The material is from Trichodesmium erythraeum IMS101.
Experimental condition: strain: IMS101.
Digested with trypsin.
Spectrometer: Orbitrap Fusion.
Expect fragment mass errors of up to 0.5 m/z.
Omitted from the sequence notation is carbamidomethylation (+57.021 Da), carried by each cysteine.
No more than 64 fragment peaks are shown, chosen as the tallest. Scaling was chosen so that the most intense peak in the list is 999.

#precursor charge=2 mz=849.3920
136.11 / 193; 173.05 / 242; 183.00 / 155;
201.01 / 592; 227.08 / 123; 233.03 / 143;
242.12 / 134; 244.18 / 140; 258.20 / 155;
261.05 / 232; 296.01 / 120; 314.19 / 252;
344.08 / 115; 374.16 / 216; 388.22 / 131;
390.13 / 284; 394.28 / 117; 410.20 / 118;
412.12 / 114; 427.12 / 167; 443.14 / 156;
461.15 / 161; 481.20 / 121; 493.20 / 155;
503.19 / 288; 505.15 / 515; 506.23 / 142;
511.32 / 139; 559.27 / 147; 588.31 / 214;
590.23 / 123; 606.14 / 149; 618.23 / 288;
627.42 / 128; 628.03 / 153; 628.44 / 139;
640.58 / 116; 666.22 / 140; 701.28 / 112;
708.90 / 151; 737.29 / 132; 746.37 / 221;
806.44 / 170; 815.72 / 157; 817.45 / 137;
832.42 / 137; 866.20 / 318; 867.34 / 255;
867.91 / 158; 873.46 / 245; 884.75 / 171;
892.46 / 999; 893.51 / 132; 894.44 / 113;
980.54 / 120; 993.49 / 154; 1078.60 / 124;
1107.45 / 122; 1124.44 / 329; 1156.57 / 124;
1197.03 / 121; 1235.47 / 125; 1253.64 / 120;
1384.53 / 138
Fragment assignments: imm(Y) at 136.11 | a2 at 173.05 | b2-H2O at 183.00 | b2 at 201.01 | y2-NH3 at 258.20 | b3-H2O at 296.01 | b3 at 314.19 | y3 at 388.22 | b4-H2O at 427.12 | y4 at 503.19 | y10^2+ at 627.42 | y5 at 666.22 | b7 at 806.44 | y7 at 892.46 | y7 isotope at 893.51 | y8 at 993.49 | y9-NH3 at 1107.45 | y9 at 1124.44 | y10-H2O at 1235.47 | y10 at 1253.64 | y11 at 1384.53
Candidates:
1) EAIMEMTPEYDLQK [confident]
Modified residues: none
Precursor mass error: +0.4 ppm
Backbone bonds with an ion: 9 of 13
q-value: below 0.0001
Source protein: FeMo cofactor biosynthesis protein NifB (Tery_4133, Q10X83)
Position in protein: 329-342
Measured neutral mass: 1696.769 Da
Stretches of unproven order: E1-A2, P8-E9, L12-K14